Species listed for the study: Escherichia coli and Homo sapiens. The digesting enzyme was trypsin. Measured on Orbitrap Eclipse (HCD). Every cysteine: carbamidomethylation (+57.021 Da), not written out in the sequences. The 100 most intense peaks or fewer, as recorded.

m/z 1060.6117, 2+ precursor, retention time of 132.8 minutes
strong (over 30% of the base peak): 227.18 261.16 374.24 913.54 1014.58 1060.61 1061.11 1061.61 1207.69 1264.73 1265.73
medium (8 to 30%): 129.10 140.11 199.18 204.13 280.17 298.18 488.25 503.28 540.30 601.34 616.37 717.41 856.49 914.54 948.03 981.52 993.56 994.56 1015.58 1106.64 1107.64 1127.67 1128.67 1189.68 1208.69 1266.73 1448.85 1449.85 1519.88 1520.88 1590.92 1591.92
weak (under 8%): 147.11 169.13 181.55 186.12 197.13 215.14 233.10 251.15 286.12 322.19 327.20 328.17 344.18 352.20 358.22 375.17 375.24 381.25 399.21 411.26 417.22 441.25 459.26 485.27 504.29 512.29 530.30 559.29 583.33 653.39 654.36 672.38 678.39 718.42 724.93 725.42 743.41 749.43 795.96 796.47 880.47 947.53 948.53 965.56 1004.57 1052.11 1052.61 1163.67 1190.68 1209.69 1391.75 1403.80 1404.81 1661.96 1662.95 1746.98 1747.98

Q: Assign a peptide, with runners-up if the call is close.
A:
1. IIMTAAAK[+56.0262]HLTPVTLELGGK	90%

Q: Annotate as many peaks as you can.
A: precursor^2+ isotope at 1061.11 | precursor^2+ at 1060.61 | precursor^2+ 2nd isotope at 1061.61 | y9 at 913.54 | y3 at 261.16 | y4 at 374.24 | y12 at 1264.73 | b11 at 1207.69 | y12 isotope at 1265.73 | b2 at 227.18 | y10 at 1014.58 | a2 at 199.18 | b11 isotope at 1208.69 | y9 isotope at 914.54 | y5 at 503.28 | y11 at 1127.67 | b10 at 1106.64 | b9 at 993.56 | y2 at 204.13 | y11 isotope at 1128.67 | y7 at 717.41 | y10 isotope at 1015.58 | y13 at 1448.85 | y1-18 at 129.10 | int TPV-18 at 280.17 | y14 at 1519.88 | y13 isotope at 1449.85 | y15 isotope at 1591.92 | y14 isotope at 1520.88 | y18^2+ isotope at 948.03 | y6 at 616.37 | b10 isotope at 1107.64 | b9 isotope at 994.56 | y15 at 1590.92 | b11-18 at 1189.68 | b8 at 856.49 | b6 at 601.34 | int PVTLE at 540.30 | int TPV at 298.18 | y12 2nd isotope at 1266.73 | y1 at 147.11 | b16 isotope at 1747.98 | int MTAA at 375.17 | y2-18 at 186.12 | b7 at 672.38 | y7 isotope at 718.42 | b13 isotope at 1404.81 | a9 at 965.56 | b11-18 isotope at 1190.68 | y5-18 at 485.27 | b3 at 358.22 | b16 at 1746.98 | b5 at 530.30 | y18^2+ at 947.53 | b5-18 at 512.29 | b4-18 at 441.25 | int K[+56.0262]H at 322.19 | b4 at 459.26 | b11 2nd isotope at 1209.69 | int HLT at 352.20 | y4 isotope at 375.24 | int PV-28 at 169.13 | int LT at 215.14 | int TLE at 344.18 | y16 isotope at 1662.95 | b13 at 1403.80 | int MT at 233.10 | y18^2+ 2nd isotope at 948.53 | precursor-17^2+ at 1052.11 | precursor-17^2+ isotope at 1052.61 | int PV at 197.13 | b7-18 at 654.36 | y15^2+ isotope at 796.47 | y15^2+ at 795.96 | b6-18 at 583.33 | int AAK[+56.0262] at 327.20 | int PVTLEL at 653.39 | y5 isotope at 504.29 | y13^2+ at 724.93 | y16 at 1661.96 | int HL at 251.15 | int IMTA at 417.22 | y13^2+ isotope at 725.42 | int LTPV at 411.26

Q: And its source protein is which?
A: Aldehyde dehydrogenase, dimeric NADP-preferring (ALDH3A1, P30838, Homo sapiens), residues 195 to 214.

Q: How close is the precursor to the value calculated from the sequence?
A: With a calculated m/z of 1060.6110, the error comes to +0.6 ppm.